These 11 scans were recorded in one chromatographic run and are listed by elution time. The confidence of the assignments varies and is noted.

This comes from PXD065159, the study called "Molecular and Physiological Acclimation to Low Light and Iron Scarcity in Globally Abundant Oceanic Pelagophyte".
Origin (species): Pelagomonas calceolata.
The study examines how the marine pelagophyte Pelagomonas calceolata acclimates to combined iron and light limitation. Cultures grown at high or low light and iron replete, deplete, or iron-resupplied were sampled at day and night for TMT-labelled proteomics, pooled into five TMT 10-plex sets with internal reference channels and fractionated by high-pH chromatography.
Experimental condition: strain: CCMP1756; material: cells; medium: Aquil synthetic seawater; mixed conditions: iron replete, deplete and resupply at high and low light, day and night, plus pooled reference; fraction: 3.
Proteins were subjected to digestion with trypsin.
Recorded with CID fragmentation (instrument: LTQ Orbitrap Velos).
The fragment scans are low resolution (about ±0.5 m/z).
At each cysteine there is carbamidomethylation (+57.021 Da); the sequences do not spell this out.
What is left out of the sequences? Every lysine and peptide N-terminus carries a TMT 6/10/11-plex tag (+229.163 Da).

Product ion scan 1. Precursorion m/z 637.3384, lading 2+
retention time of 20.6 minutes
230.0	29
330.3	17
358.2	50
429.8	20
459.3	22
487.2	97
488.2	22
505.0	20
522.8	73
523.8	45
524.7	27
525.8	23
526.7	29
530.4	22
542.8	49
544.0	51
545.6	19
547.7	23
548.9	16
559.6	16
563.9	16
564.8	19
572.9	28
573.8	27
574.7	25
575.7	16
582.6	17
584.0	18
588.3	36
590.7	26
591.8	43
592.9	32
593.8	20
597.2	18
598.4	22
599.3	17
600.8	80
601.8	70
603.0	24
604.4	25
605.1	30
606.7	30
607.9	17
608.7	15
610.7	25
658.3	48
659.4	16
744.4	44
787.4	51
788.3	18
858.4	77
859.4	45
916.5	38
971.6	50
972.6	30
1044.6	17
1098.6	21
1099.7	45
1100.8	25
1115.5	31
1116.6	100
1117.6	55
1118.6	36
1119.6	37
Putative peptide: QEEQNIQR
Confidence: 95%
Close rivals: nothing close
Backbone bonds with an ion: 7 of 7
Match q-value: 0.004
Fragment annotation:
530.4  y4
658.3  y5
787.4  y6
916.5  y7
358.2  b1
487.2  b2
744.4  b4
858.4  b5
971.6  b6
1099.7  b7
598.4  b3-H2O
330.3  a1
459.3  a2
588.3  a3
488.2  b2 13C
659.4  y5 13C
788.3  y6 13C
859.4  b5 13C
972.6  b6 13C
1100.8  b7 13C

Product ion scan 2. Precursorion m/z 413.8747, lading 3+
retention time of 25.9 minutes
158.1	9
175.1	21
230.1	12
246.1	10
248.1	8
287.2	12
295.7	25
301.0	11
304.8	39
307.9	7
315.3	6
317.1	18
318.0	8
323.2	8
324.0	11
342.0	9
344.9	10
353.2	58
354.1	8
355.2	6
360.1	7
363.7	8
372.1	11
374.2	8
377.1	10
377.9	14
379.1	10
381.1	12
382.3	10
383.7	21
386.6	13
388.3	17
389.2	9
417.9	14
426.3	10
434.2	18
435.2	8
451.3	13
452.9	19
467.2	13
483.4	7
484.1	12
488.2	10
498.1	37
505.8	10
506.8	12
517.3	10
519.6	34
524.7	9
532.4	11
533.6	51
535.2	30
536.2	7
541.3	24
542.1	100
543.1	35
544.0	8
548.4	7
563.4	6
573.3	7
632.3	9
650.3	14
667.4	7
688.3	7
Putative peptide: GFRDECAR
Confidence: 95%
Close rivals: nothing close
Backbone bonds with an ion: 7 of 7
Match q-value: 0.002
Fragment annotation:
175.1  y1
246.1  y2
535.2  y4
650.3  y5
287.2  b1
434.2  b2
295.7  b3(2+)
353.2  b4(2+)
417.9  b5(2+)
498.1  b6(2+)
533.6  b7(2+)
158.1  y1-NH3
573.3  b3-NH3
536.2  y4 13C

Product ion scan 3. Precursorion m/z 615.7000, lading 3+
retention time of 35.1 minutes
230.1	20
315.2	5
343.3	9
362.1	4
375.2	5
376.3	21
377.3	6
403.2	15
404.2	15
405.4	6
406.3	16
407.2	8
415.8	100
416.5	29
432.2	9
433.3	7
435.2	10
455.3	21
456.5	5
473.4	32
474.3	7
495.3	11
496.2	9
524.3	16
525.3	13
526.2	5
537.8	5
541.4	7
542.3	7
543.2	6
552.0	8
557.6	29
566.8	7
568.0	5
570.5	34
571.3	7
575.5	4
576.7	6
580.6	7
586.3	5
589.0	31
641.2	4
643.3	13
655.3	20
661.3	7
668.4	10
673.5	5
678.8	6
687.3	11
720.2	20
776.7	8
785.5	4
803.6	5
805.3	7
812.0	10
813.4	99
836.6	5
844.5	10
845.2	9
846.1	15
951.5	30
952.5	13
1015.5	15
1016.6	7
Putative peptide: LM(ox)NQPADKPK
Confidence: 80%
Close rivals: nothing close
Fragment annotation:
376.3  y1
473.4  y2
557.6  y6(2+)
343.3  b1
1015.5  b7
687.3  b8(2+)
455.3  y2-H2O
586.3  b3-H2O
406.3  b5-H2O(2+)
315.2  a1
377.3  y1 13C
456.5  y2-H2O 13C
474.3  y2 13C

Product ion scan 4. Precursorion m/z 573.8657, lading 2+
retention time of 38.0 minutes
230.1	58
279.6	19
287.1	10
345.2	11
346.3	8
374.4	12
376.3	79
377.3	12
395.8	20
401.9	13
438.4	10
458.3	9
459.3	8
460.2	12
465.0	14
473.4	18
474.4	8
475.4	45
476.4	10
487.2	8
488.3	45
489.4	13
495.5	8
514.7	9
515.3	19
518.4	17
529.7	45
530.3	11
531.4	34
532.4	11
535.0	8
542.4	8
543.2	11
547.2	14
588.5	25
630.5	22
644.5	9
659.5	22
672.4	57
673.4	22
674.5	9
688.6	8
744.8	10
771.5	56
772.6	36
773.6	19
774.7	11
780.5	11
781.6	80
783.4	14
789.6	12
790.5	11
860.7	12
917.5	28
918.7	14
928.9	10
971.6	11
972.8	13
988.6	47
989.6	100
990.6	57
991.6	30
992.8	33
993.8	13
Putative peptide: GSNALVK
Confidence: 90%
Close rivals: nothing close
Backbone bonds with an ion: 6 of 6
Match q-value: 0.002
Fragment annotation:
376.3  y1
475.4  y2
588.5  y3
659.5  y4
773.6  y5
287.1  b1
488.3  b3
672.4  b5
771.5  b6
542.4  b4-NH3
460.2  a3
377.3  y1 13C
476.4  y2 13C
489.4  b3 13C
673.4  b5 13C
772.6  b6 13C
774.7  y5 13C

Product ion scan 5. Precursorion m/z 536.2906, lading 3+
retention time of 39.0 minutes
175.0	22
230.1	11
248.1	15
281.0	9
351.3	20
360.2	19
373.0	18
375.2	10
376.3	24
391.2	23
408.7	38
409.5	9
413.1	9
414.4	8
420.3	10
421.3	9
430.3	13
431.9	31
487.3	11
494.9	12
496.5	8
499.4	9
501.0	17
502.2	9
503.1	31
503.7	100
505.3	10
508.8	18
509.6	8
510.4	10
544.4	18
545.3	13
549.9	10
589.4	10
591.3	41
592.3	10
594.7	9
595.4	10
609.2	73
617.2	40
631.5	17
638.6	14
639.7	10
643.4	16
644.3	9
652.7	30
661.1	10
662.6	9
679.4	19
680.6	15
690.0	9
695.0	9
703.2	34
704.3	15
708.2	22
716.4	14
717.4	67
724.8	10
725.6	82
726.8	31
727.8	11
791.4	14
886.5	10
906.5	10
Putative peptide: TTLRDSIAESER
Confidence: 99%
Close rivals: nothing close
Backbone bonds with an ion: 6 of 11
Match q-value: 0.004
Fragment annotation:
175.0  y1
391.2  y3
591.3  y5
791.4  y7
906.5  y8
351.3  b4(2+)
408.7  b5(2+)
508.8  b7(2+)
544.4  b8(2+)
609.2  b9(2+)
717.4  b11(2+)
592.3  y5 13C

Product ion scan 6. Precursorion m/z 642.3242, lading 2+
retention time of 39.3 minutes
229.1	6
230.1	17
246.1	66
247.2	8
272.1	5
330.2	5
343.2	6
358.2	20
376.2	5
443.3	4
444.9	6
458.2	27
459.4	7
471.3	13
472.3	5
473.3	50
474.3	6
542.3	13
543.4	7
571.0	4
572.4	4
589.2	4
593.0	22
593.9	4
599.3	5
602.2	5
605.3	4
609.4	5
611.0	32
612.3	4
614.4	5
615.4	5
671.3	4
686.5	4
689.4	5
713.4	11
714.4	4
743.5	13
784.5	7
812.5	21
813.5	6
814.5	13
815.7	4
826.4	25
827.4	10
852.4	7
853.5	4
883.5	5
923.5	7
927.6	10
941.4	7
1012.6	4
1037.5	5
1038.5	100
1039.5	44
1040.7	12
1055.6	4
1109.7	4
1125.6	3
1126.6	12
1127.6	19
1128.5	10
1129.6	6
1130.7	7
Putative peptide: LDGSSYADAR
Confidence: 95%
Close rivals: nothing close
Backbone bonds with an ion: 8 of 9
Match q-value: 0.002
Fragment annotation:
246.1  y2
826.4  y8
941.4  y9
471.3  y9(2+)
458.2  b2
602.2  b4
689.4  b5
852.4  b6
923.5  b7
1038.5  b8
1109.7  b9
229.1  y2-NH3
671.3  b5-H2O
459.4  b2 13C
827.4  y8 13C
853.5  b6 13C
1039.5  b8 13C

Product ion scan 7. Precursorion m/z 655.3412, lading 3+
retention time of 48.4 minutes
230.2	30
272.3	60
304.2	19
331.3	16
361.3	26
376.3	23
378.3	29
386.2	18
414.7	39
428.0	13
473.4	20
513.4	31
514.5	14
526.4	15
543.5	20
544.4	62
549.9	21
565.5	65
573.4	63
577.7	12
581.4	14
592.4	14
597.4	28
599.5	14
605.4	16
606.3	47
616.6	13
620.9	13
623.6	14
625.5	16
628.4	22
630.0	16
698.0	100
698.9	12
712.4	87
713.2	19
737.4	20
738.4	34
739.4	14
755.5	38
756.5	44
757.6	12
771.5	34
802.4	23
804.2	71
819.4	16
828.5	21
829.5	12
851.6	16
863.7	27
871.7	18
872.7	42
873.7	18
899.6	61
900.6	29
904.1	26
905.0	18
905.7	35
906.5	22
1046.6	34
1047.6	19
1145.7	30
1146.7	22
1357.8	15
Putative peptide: no peptide assigned

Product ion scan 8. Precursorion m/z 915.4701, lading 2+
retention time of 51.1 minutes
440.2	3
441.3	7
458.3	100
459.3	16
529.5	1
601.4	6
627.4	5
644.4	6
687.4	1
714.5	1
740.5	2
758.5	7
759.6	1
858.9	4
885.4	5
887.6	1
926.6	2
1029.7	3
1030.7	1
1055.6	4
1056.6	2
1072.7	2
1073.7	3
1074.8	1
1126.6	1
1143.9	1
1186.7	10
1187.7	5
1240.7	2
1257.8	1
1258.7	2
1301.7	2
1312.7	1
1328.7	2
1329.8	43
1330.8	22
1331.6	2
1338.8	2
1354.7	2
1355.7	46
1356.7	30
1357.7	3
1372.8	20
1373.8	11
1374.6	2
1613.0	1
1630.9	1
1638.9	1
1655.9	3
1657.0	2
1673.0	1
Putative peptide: no reliable match

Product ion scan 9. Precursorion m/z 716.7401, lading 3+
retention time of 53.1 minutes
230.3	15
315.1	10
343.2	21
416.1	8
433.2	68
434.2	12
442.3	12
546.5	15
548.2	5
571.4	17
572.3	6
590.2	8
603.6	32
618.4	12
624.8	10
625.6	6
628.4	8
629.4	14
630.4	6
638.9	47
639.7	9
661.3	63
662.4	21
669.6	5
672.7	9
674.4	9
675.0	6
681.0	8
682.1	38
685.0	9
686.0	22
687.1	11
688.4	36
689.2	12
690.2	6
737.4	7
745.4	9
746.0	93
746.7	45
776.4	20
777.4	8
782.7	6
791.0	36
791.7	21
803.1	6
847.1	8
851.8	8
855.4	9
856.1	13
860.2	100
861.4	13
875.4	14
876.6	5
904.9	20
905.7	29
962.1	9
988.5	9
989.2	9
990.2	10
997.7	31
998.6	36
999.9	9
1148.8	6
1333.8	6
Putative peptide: no confident match

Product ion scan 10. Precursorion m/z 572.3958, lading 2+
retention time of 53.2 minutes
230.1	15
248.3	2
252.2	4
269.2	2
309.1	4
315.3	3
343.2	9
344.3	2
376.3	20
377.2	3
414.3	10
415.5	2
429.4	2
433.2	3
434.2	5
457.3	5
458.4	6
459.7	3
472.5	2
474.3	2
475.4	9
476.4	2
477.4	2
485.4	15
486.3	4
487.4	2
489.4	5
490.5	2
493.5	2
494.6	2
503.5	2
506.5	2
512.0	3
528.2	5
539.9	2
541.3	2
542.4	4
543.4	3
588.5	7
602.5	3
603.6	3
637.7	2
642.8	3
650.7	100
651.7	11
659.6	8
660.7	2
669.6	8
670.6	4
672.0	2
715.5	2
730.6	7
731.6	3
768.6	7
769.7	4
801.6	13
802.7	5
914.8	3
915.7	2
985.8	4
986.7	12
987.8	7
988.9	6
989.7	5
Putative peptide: none found

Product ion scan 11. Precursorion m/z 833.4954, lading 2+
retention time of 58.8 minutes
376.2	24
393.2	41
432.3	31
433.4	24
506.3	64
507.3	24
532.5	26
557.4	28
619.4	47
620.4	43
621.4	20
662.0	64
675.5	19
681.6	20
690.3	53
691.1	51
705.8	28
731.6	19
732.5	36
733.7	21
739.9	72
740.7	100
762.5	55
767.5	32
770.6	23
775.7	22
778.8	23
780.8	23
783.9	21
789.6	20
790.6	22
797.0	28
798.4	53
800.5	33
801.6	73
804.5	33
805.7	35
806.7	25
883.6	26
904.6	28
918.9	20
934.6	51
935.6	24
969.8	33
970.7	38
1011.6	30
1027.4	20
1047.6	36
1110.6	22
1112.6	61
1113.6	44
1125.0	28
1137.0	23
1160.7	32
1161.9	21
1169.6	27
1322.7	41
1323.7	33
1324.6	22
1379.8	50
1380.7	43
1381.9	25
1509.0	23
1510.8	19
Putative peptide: YIIIGDTEVGK
Confidence: 99%
Close rivals: nothing close
Backbone bonds with an ion: 8 of 10
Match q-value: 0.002
Fragment annotation:
376.2  y1
532.5  y3
762.5  y5
934.6  y7
1047.6  y8
1160.7  y9
393.2  b1
506.3  b2
619.4  b3
732.5  b4
789.6  b5
904.6  b6
507.3  b2 13C
733.7  b4 13C
935.6  y7 13C
1161.9  y9 13C